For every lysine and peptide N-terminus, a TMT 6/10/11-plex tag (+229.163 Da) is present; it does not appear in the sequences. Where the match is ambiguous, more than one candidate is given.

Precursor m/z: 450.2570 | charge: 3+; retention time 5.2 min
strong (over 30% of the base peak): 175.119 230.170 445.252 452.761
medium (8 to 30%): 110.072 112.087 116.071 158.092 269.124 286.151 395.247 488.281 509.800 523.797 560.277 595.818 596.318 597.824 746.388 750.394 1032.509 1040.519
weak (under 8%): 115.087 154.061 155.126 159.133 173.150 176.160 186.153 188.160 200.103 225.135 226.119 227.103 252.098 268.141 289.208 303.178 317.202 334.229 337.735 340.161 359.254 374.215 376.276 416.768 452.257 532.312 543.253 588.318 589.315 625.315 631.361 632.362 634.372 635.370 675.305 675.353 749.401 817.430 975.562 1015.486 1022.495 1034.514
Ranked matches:
1) SKDDAAQR (confidence 99%)
Modifications: only the fixed ones | Monoisotopic mass: 1347.7512 Da | Share of listed intensity explained: 59% | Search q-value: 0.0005 | Organism: Pisum sativum | Measured neutral mass: 1347.749 Da | Order not shown by the fragments: none
Fragment matches: 112.087: imm R-NH3 | 158.092: y1-NH3 | 175.119: y1 | 200.103: internal AQ | 230.170: cleaved tag | 286.151: y2-NH3 | 289.208: a1 | 303.178: y2 | 317.202: b1 | 337.735: b2^2+ | 374.215: y3 | 395.247: b3^2+ | 445.252: y4 | 452.761: b4^2+ | 488.281: b5^2+ | 523.797: b6^2+ | 543.253: y5-NH3 | 560.277: y5 | 588.318: internal KDD | 675.305: y6

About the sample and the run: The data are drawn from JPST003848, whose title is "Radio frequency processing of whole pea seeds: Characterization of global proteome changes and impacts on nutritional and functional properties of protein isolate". Origin (species): Lathyrus oleraceus subsp. oleraceus. Experimental condition: material: seed protein isolate. Protein cleavage by trypsin. The mass spectrometer used was Q Exactive, with HCD as the fragmentation method.